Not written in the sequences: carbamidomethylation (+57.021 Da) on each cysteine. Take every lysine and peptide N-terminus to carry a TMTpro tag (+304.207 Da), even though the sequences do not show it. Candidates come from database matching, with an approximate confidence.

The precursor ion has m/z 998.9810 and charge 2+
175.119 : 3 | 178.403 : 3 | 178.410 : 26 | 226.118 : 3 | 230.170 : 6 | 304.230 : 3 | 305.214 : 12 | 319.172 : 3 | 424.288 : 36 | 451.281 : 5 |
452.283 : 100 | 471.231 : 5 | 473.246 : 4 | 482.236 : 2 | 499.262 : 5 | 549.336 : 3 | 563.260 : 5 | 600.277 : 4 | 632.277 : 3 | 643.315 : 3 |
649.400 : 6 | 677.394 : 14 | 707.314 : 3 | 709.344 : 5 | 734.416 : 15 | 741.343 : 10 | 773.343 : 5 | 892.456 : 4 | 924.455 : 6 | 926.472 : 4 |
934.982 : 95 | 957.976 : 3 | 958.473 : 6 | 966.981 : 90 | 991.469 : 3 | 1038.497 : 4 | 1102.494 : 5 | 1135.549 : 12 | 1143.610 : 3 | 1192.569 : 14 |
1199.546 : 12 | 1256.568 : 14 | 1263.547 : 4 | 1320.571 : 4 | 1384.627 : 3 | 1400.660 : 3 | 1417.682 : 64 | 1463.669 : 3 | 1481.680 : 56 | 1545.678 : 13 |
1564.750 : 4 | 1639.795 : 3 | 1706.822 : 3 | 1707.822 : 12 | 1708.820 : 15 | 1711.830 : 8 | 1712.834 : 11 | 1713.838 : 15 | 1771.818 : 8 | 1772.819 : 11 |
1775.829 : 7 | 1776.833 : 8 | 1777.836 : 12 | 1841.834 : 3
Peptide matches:
  FPQGPPSQM(ox)GSPM(ox)GSR, 99%
Elemental formula: C78[13C]7H134N22[15N]2O27S2
Error: +0.4 ppm
Protein's organism: Homo sapiens
Interpreted peaks: 175.119: y1; 305.214: cleaved tag; 319.172: y3; 424.288: a1; 452.283: b1; 499.262: y5-64; 549.336: b2; 563.260: y5; 600.277: y12-64(2+); 632.277: y12(2+); 643.315: y7-64; 649.400: a3; 677.394: b3; 707.314: y7; 734.416: b4; 741.343: y15-64(2+); 773.343: y15(2+); 966.981: p-64(2+); 1102.494: y11-64; 1143.610: b8; 1199.546: y12-64; 1256.568: y13-64; 1263.547: y12; 1320.571: y13; 1384.627: y14-64; 1417.682: b11-17; 1481.680: y15-64; 1545.678: y15

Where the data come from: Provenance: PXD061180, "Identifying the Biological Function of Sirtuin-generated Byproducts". Species of origin: Homo sapiens. Experimental condition: strain: HCT116; material: cell lysate; extract: soluble fraction after 48-58 °C heat gradient; multiplexed treatments: water control, O-acetyl-ADP-ribose, ADP-ribose, nicotinamide, NAD, AMP (1 mM each). The protease here was trypsin. Fragment spectra were generated by HCD and measured on Orbitrap Fusion Lumos.